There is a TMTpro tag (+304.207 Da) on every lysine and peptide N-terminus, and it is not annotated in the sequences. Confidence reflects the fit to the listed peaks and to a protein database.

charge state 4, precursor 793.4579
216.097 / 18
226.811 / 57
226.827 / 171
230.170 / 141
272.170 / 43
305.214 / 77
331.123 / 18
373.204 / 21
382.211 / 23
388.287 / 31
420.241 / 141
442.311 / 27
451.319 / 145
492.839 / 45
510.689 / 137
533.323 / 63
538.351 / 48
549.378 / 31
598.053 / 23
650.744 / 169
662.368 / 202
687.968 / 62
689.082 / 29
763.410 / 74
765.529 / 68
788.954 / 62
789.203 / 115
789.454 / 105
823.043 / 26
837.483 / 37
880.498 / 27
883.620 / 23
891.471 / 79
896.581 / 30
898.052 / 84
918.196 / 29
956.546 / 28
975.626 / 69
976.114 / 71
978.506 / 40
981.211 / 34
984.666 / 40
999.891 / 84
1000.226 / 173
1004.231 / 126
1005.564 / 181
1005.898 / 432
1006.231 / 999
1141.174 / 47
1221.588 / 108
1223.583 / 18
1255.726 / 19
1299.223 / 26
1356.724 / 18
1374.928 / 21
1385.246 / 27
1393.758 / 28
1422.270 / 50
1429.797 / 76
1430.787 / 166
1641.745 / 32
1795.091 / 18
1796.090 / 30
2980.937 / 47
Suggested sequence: DLETQSQDGTFDKLTKK
Match confidence: very strong, 99%
PTMs: only the fixed ones
Calculated mass: 3169.7977 Da
Intensity explained: 35%
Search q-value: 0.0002
Measured neutral mass: 3169.802 Da
Fragment annotation:
* 305.214 = whole tag
* 331.123 = int. SQD
* 420.241 = b1
* 442.311 = y2^2+
* 451.319 = y1
* 492.839 = y3^2+
* 510.689 = y5^3+
* 533.323 = b2
* 549.378 = y4^2+
* 598.053 = y7^3+
* 650.744 = y9^3+
* 662.368 = b3
* 689.082 = y10^3+
* 763.410 = b4
* 765.529 = y5^2+
* 788.954 = precursor-18^4+
* 789.203 = precursor-17^4+
* 789.454 = precursor-17^4+ isotope
* 823.043 = y6^2+
* 883.620 = y2
* 891.471 = b5
* 896.581 = y7^2+
* 978.506 = b6
* 984.666 = y3
* 1221.588 = b8
* 1641.745 = b12

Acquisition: Proteolysis was carried out with trypsin. Instrument = Orbitrap Fusion Lumos.